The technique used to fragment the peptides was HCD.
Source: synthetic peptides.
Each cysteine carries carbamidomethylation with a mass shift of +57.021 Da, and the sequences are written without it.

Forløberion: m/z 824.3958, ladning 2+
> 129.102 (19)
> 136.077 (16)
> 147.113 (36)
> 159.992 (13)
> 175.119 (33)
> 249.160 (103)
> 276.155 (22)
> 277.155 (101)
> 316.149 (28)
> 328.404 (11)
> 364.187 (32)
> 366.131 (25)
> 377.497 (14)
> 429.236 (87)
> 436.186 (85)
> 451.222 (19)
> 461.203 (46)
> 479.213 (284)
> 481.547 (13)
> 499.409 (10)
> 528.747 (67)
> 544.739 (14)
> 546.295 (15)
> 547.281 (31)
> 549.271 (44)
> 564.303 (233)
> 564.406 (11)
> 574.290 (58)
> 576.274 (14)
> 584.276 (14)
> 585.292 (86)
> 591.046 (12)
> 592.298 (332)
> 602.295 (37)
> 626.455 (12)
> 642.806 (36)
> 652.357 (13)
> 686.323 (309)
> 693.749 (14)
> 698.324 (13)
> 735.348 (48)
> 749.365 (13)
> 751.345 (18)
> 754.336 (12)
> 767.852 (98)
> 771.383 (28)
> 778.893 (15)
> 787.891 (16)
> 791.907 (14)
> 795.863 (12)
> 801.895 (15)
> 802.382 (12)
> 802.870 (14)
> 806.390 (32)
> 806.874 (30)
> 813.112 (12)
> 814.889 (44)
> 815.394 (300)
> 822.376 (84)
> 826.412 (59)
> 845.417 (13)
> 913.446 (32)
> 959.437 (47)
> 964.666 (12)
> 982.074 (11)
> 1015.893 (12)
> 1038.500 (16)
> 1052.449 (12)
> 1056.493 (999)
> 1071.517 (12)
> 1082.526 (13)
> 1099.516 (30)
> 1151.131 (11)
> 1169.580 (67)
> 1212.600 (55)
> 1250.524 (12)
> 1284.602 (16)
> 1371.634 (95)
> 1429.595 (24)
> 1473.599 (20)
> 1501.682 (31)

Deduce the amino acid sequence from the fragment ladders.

A neutral mass of 1646.777 Da follows from the precursor at m/z 824.3958 with charge 2+.

Starting from water plus a proton (19.018), the y series reads from the C-terminus:
y1 147.113: +128.095 = K
y2 276.155: +129.042 = E
y3 436.186: +160.031 = C(+57.02)
y4 549.271: +113.085 = L/I
y5 735.348: +186.077 = W
y6 822.376: +87.028 = S
y7 959.437: +137.061 = H
y8 1056.493: +97.056 = P
y9 1169.580: +113.087 = L/I
y10 1284.602: +115.022 = D
y11 1371.634: +87.032 = S
MH+ - last y ion: 276.15 = a gap, perhaps L/I + Y

b ions read from the N-terminal end; the starting point is a proton (1.007):
b2 277.155: +276.148 = a gap, perhaps L/I + Y
b3 364.187: +87.032 = S
b4 479.213: +115.026 = D
b5 592.298: +113.085 = L/I
b7 826.412: +234.114 = a gap, perhaps A + Y, or F + S, or H + P
b8 913.446: +87.034 = S
b9 1099.516: +186.070 = W
b10 1212.600: +113.084 = L/I
b12 1501.682: +289.082 = a gap, perhaps C(+57.02) + E
The last b ion falls 128.09 short of MH+ minus water, which corresponds to K

Sequence with mass gaps: [276.148 Da]SDLPHSWLCEK. Read L as L or I.

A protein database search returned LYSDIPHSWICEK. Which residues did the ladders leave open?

276.148 = LY (calculated 276.147)
Peptide mass: 1646.776 Da (calculated).

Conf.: almost certain, 99%
Explained peaks: y1-18 129.102; immonium Y 136.077; y1 147.113; a2 249.160; y2 276.155; b2 277.155; int. SDI 316.149; b3 364.187; int. YSD 366.131; y3 436.186; a4 451.222; b4-18 461.203; b4 479.213; y8^2 528.747; y4 549.271; a5 564.303; b5-18 574.290; y9^2 585.292; b5 592.298; y10^2 642.806; y11^2 686.323; y5 735.348; b12^2 751.345; y12^2 767.852; parent-18^2 815.394; y6 822.376; b7 826.412; b8 913.446; y7 959.437; y8 1056.493; b9 1099.516; y9 1169.580; b10 1212.600; y10 1284.602; y11 1371.634; b12 1501.682